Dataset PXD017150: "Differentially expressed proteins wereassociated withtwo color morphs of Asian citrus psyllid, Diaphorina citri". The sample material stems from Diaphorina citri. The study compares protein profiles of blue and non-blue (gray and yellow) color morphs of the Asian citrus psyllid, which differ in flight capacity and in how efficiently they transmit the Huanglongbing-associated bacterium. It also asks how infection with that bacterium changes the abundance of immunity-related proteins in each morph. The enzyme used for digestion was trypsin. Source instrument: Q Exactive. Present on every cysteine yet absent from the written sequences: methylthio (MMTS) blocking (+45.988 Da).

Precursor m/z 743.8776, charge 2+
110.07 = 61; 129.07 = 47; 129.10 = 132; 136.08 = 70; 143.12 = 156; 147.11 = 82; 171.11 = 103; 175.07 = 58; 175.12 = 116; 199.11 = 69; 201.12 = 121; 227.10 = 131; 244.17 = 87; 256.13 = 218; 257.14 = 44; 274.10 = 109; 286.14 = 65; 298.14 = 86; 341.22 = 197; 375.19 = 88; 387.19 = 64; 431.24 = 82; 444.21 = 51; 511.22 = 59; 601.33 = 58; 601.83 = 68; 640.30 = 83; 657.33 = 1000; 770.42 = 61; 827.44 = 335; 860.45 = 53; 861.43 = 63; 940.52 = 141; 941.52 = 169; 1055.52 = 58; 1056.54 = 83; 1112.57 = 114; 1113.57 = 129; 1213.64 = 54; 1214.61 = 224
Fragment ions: 657.33: y5, 827.44: y7, 256.13: b3-H2O, 143.12: LG-CO internal, 940.52: y8, 227.10: PE internal, 1113.57: y10 13C, 201.12: VT internal, 175.12: y1, 1112.57: y10, 274.10: TGD internal, 171.11: LG internal, 375.19: b4, 640.30: y5-NH3, 431.24: y3, 199.11: PE-CO internal, 286.14: GDL internal, 387.19: TGDL internal, 770.42: y6, 175.07: b2
Ranking:
1. SSVTGDLGIPEQQR	0.99
PTMs: none; Molecular formula: C61H103N19O24; Mass error: -1.1 ppm; Matched intensity: 65%; Cleavages seen: 8 of 13; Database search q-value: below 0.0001; Protein match: LOW QUALITY PROTEIN: titin (LOC103524768, A0A3Q0IN52); Residues: 859-872; Order taken from the database: V3-T4, G5-D6, P10-E11